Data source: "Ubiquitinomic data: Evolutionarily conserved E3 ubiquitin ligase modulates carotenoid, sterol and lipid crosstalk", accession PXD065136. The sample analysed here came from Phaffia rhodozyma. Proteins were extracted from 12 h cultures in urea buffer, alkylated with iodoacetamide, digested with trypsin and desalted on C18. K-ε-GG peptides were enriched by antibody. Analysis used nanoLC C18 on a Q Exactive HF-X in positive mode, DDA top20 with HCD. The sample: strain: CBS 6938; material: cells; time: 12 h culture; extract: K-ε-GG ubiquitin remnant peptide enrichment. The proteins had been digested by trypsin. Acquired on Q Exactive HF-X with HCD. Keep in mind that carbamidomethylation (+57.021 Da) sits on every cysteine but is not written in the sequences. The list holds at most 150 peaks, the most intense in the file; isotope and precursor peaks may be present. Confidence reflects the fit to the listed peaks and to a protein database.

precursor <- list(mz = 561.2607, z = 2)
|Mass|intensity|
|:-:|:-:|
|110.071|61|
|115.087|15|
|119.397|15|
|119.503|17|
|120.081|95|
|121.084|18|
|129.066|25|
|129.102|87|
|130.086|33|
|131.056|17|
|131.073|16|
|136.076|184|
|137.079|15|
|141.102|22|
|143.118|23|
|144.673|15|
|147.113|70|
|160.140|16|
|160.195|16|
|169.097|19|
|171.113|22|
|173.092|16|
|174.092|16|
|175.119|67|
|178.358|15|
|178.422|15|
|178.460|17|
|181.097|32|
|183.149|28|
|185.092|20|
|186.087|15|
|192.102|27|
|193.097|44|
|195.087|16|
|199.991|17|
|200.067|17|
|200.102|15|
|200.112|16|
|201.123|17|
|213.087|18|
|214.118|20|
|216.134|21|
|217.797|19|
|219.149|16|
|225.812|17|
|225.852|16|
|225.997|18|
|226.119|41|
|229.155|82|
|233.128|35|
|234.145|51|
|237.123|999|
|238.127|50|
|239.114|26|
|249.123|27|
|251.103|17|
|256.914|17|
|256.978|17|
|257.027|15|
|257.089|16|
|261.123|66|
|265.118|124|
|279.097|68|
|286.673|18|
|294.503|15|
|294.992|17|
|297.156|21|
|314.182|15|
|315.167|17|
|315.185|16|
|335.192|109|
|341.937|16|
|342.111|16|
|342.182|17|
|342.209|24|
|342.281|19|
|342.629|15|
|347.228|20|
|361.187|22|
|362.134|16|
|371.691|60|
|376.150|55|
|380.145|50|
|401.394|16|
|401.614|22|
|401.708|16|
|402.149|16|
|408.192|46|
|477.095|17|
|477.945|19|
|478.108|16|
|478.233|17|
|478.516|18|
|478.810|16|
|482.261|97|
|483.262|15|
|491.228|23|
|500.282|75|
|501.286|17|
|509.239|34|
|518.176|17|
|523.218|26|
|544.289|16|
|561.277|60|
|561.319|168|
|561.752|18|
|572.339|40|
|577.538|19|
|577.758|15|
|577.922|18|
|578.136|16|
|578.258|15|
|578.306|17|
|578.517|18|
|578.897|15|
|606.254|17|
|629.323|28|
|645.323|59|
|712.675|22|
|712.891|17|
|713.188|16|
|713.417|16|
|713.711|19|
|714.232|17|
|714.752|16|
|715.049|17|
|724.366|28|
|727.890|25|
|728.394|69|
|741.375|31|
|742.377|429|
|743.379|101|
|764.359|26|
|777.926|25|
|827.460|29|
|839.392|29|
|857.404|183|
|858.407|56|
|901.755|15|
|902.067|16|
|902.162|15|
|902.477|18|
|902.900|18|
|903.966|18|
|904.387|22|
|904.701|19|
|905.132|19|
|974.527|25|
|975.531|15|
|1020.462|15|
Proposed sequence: TYDPYFTSK
Probability correct: 99%
Competing matches: none found
Chemical formula: C53H72N10O17
Error: -0.8 ppm
Bonds covered: 8 of 8
From protein: Sugar phosphate phosphatase (A0A0F7SVK7)
Position in protein: 133-141
Stretches of unproven order: none
Annotation: 237.123: a2, 742.377: y6, 136.076: immonium Y, 857.404: y7, 265.118: b2, 335.192: y3, 743.379: y6 iso1, 482.261: y4, 120.081: immonium F, 129.102: y1-H2O, 147.113: y1, 279.097: int YD, 261.123: int PY, 371.691: y6++, 645.323: y5, 858.407: y7 iso1, 376.150: int YDP, 234.145: y2, 238.127: a2 iso1, 380.145: b3, 408.192: int PYF, 233.128: int PY-CO, 509.239: int PYFT, 130.086: y1-NH3, 839.392: y7-H2O, 724.366: y6-H2O, 249.123: int FT, 523.218: int DPYF, 216.134: y2-H2O, 185.092: int DP-CO, 213.087: int DP, 121.084: immonium F iso1, 251.103: int YD-CO, 362.134: b3-H2O, 483.262: y4 iso1, 137.079: immonium Y iso1, 1020.462: y8